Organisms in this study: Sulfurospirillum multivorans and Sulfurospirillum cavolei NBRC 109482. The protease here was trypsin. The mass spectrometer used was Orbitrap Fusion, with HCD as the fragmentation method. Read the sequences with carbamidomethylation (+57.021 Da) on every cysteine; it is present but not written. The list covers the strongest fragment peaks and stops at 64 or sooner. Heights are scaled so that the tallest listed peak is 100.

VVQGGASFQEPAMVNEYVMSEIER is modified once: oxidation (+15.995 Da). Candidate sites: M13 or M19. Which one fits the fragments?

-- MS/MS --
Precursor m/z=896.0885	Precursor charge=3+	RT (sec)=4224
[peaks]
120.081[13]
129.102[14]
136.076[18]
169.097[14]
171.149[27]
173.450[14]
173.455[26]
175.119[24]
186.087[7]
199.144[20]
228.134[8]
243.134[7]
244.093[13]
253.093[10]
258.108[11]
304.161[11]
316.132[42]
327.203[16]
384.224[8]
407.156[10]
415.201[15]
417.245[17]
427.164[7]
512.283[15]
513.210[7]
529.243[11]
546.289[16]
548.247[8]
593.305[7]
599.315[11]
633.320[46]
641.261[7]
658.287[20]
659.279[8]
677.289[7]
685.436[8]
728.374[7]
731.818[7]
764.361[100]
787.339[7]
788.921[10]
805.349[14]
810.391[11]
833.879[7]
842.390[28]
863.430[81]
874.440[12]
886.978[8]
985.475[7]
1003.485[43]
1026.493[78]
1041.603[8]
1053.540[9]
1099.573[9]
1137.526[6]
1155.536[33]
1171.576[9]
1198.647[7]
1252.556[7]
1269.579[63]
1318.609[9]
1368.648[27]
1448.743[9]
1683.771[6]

The ion evidence from y6 at 764.361, y7 at 863.430 and y8 at 1026.493 matches a modified M13 and not a modification on M19. The site of modification is M13; the peptide is VVQGGASFQEPAM[Oxidation]VNEYVMSEIER.

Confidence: 99%
What each peak is:
  120.081 imm. F
  136.076 imm. Y
  169.097 internal PA
  171.149 a2
  175.119 y1
  186.087 internal QG
  199.144 b2
  228.134 internal VQ
  243.134 internal EI
  244.093 internal NE
  258.108 internal QE
  304.161 y2
  316.132 internal PAM[Oxidation]
  327.203 b3
  384.224 b4
  407.156 internal NEY
  415.201 internal PAM[Oxidation]V
  417.245 y3
  512.283 b6
  529.243 internal PAM[Oxidation]VN
  546.289 y4
  599.315 b7
  633.320 y5
  658.287 internal PAM[Oxidation]VNE
  728.374 b8-H2O
  764.361 y6
  810.391 y14-CH4SO++
  833.879 y14-NH3++
  842.390 y14++
  863.430 y7
  874.440 b9
  985.475 b10-H2O
  1003.485 b10
  1026.493 y8
  1137.526 y9-H2O
  1155.536 y9
  1171.576 b12
  1252.556 y10-NH3
  1269.579 y10
  1318.609 b13
  1368.648 y11
  1683.771 y14